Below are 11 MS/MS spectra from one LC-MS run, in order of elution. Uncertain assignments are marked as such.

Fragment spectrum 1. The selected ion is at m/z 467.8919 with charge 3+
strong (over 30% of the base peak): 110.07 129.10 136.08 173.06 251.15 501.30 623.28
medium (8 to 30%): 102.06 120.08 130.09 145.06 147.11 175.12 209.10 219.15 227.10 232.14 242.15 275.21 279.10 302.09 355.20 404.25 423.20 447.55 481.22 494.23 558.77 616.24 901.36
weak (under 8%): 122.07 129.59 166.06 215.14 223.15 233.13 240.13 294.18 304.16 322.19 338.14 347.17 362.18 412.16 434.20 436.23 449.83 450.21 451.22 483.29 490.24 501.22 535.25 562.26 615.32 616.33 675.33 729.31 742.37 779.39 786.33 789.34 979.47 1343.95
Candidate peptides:
1) [+43.0058]-EIHAEYDPEKK [0.90]
Mods: carbamylation on the N-terminus
Residues whose order the peaks leave open: none
What each peak is: 147.11 (y1); 275.21 (y2); 404.25 (y3); 501.30 (y4); 251.15 (y4^2+); 616.33 (y5); 779.39 (y6); 979.47 (y8); 490.24 (y8^2+); 558.77 (y9^2+); 173.06 (b1); 423.20 (b3); 494.23 (b4); 623.28 (b5); 786.33 (b6); 129.10 (y1-18); 130.09 (y1-17); 129.59 (y2-17^2+); 483.29 (y4-18); 242.15 (y4-18^2+); 145.06 (a1); 209.10 (int HA); 227.10 (int PE); 279.10 (int YD); 322.19 (int IHA); 338.14 (int HAE); 355.20 (int PEK); 102.06 (Imm-E); 110.07 (Imm-H); 136.08 (Imm-Y)

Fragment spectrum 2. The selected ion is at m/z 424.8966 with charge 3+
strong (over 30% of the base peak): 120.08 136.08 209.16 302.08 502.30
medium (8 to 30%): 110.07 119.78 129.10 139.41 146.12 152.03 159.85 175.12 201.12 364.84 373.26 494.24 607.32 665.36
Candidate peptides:
1) IHDQLYEVVR with an M+1 precursor [0.99]
Mods: none
Residues whose order the peaks leave open: I1-Q4
What each peak is: 175.12 (y1); 373.26 (y3); 502.30 (y4); 665.36 (y5); 494.24 (b4); 607.32 (b5); 110.07 (Imm-H); 136.08 (Imm-Y)

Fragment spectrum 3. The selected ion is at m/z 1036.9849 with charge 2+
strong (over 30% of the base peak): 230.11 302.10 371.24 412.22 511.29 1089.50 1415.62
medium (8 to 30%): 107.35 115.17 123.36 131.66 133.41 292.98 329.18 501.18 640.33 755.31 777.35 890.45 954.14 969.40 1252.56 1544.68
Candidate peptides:
1) TQVTVEYYNDN[+0.9840]GAM[+15.9949]VPVR [0.70]
2) TQVTVEYYN[+0.9840]DNGAM[+15.9949]VPVR [0.15]
Too few site-determining ions to place the modification firmly.
What each peak is, taking the likeliest candidate: 371.24 (y3); 1089.50 (y10); 1252.56 (y11); 1415.62 (y12); 1544.68 (y13); 230.11 (b2); 329.18 (b3); 412.22 (b4-18); 511.29 (b5-18); 640.33 (b6-18)

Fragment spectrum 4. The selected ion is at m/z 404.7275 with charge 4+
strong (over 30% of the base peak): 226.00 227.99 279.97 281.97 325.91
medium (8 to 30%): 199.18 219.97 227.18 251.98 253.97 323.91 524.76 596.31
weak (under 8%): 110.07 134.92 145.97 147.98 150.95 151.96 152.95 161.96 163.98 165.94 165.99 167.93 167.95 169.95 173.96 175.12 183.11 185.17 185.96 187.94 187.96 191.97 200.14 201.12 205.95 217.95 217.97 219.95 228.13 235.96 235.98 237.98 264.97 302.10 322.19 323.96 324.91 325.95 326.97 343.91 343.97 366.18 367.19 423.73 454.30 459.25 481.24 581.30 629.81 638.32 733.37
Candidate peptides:
1) LIINISDIHHHFR with an M+1 precursor [0.90]
Mods: none
Residues whose order the peaks leave open: none
What each peak is: 175.12 (y1); 322.19 (y2); 459.25 (y3); 596.31 (y4); 733.37 (y5); 367.19 (y5^2+); 423.73 (y6^2+); 481.24 (y7^2+); 524.76 (y8^2+); 581.30 (y9^2+); 638.32 (y10^2+); 227.18 (b2); 454.30 (b4); 629.81 (y10-17^2+); 199.18 (a2); 110.07 (Imm-H)

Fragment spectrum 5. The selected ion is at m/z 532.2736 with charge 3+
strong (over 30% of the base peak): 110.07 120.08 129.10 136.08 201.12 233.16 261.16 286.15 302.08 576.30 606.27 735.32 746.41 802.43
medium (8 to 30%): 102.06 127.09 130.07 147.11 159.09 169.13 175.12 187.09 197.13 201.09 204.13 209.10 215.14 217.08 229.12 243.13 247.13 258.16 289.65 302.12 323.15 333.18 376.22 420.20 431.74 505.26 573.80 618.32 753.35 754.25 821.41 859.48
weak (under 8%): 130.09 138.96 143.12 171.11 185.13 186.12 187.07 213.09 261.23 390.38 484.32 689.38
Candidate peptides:
1) HAGGPWELGLAETQK with an M+1 precursor [0.99]
Mods: none
Residues whose order the peaks leave open: H1-A2, T13-Q14
What each peak is: 147.11 (y1); 376.22 (y3); 505.26 (y4); 576.30 (y5); 689.38 (y6); 746.41 (y7); 859.48 (y8); 209.10 (b2); 323.15 (b4); 420.20 (b5); 606.27 (b6); 735.32 (b7); 129.10 (y1-18); 130.09 (y1-17); 102.06 (Imm-E); 110.07 (Imm-H); 159.09 (Imm-W)

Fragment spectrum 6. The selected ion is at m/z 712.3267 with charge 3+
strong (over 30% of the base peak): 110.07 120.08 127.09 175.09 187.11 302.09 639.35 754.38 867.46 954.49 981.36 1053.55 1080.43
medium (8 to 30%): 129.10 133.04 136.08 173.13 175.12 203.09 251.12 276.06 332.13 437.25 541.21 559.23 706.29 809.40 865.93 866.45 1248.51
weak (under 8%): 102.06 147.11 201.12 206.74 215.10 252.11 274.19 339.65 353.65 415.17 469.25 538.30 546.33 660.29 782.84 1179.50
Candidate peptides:
1) HNYGSFC[+57.0215]DVVSLDTTYVR with an M+2 precursor [0.99]
Mods: carbamidomethylation on C7
Residues whose order the peaks leave open: H1-N2, G4-S5, C7-D8
What each peak is: 175.12 (y1); 274.19 (y2); 437.25 (y3); 538.30 (y4); 639.35 (y5); 754.38 (y6); 867.46 (y7); 954.49 (y8); 1053.55 (y9); 252.11 (b2); 415.17 (b3); 559.23 (b5); 706.29 (b6); 353.65 (b6^2+); 981.36 (b8); 1080.43 (b9); 1179.50 (b10); 541.21 (b5-18); 1248.51 (b11-18); 173.13 (int SL-28); 187.11 (int VS); 201.12 (int SL); 276.06 (int C[+57.0215]D); 110.07 (Imm-H); 120.08 (Imm-F); 133.04 (Imm-C(cam)); 136.08 (Imm-Y)

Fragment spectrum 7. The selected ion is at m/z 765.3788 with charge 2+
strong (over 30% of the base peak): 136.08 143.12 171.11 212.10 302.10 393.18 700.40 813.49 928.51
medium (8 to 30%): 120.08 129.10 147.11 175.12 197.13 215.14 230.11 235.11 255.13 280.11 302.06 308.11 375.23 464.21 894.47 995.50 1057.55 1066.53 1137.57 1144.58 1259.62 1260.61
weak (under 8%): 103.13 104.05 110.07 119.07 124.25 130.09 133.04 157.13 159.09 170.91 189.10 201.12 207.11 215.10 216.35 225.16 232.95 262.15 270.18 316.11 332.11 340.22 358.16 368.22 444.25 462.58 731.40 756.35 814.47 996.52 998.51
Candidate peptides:
1) [+43.0058]-SVYAATYNEDLLK [0.90]
Mods: carbamylation on the N-terminus
Residues whose order the peaks leave open: S1-V2, N8-L12
What each peak is: 147.11 (y1); 731.40 (y6); 894.47 (y7); 995.50 (y8); 1066.53 (y9); 1137.57 (y10); 230.11 (b2); 393.18 (b3); 464.21 (b4); 129.10 (y1-18); 130.09 (y1-17); 212.10 (b2-18); 358.16 (int EDL); 136.08 (Imm-Y)

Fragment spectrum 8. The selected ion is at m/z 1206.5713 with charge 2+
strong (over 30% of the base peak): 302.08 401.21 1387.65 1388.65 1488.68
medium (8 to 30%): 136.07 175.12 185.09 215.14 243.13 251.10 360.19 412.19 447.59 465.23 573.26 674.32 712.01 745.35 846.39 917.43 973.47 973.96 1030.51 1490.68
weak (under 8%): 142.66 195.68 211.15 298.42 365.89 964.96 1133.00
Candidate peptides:
1) ITYSPSSWTPMEIATATGDPER with an M+2 precursor [0.99]
Mods: none
Residues whose order the peaks leave open: I1-T2, Y3-S4, P5-W8, P10-E12, G18-D19, P20-E21
What each peak is: 175.12 (y1); 401.21 (y3); 573.26 (y5); 674.32 (y6); 745.35 (y7); 846.39 (y8); 917.43 (y9); 1030.51 (y10); 1387.65 (y13); 1488.68 (y14); 973.47 (y18^2+); 215.14 (b2); 465.23 (b4); 964.96 (y18-17^2+); 360.19 (b3-18); 185.09 (int SP); 243.13 (int EI); 251.10 (int YS); 136.07 (Imm-Y); 1388.65 (y13 isotope)

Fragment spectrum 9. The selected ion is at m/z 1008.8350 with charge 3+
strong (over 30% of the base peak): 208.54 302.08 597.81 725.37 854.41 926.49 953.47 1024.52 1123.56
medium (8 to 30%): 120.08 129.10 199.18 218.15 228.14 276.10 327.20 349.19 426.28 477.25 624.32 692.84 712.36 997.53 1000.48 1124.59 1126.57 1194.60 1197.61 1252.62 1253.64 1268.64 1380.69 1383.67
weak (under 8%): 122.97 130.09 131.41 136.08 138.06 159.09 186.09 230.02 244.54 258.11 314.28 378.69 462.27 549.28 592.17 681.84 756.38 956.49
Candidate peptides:
1) IKEEQGQIAEAADLM[+15.9949]QEVAVETFGAMAK with an M+1 precursor [0.99]
Mods: oxidation on M15
Residues whose order the peaks leave open: I1-I8, L14-M15, G24-A25, A27-K28
What each peak is: 218.15 (y2); 349.19 (y3); 477.25 (y5); 624.32 (y6); 725.37 (y7); 854.41 (y8); 953.47 (y9); 1024.52 (y10); 1123.56 (y11); 1252.62 (y12); 1380.69 (y13); 926.49 (b8); 997.53 (b9); 1126.57 (b10); 1197.61 (b11); 1268.64 (b12); 1383.67 (b13); 1000.48 (b18^2+); 129.10 (y1-18); 130.09 (y1-17); 681.84 (y13-18^2+); 186.09 (int QG); 258.11 (int EQ); 276.10 (int M[+15.9949]Q); 120.08 (Imm-F)

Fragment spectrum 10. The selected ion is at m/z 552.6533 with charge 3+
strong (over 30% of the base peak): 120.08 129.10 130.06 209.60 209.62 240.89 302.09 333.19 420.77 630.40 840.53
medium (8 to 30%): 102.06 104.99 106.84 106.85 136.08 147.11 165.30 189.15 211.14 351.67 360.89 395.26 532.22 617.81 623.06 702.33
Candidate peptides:
1) HQHEIGLPLLALWK with an M+1 precursor [0.90]
Mods: none
Residues whose order the peaks leave open: H1-G6, P8-L9, L10-L12
What each peak is: 147.11 (y1); 333.19 (y2); 630.40 (y5); 840.53 (y7); 420.77 (y7^2+); 702.33 (b6); 351.67 (b6^2+); 129.10 (y1-18); 395.26 (int PLLA); 102.06 (Imm-E)

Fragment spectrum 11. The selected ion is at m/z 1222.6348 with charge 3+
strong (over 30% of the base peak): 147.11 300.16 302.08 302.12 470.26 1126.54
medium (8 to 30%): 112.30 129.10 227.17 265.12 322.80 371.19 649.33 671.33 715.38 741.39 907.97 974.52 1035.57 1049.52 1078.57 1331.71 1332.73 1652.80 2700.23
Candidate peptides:
1) DALAVVGDIIHQVKPDEIVGVAGQ[+0.9840]LSDAESM[+15.9949]MVLK with an M+1 precursor [0.25]
2) DALAVVGDIIHQVKPDEIVGVAGQLSDAESM[+15.9949]MVLK with an M+2 precursor [0.15]
3) DALAVVGDIIHQVKPDEIVGVAGQLSDAESMM[+15.9949]VLK with an M+2 precursor [0.15]
What each peak is, taking the likeliest candidate: 147.11 (y1); 1652.80 (y16); 300.16 (b3); 371.19 (b4); 470.26 (b5); 1331.71 (b13); 1035.57 (b20^2+); 129.10 (y1-18)

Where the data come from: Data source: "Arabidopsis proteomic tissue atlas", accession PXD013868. Species sampled: Arabidopsis thaliana. The sample: strain: Columbia-0; genotype: wild type. Protease: trypsin. Acquired on Q Exactive HF with HCD.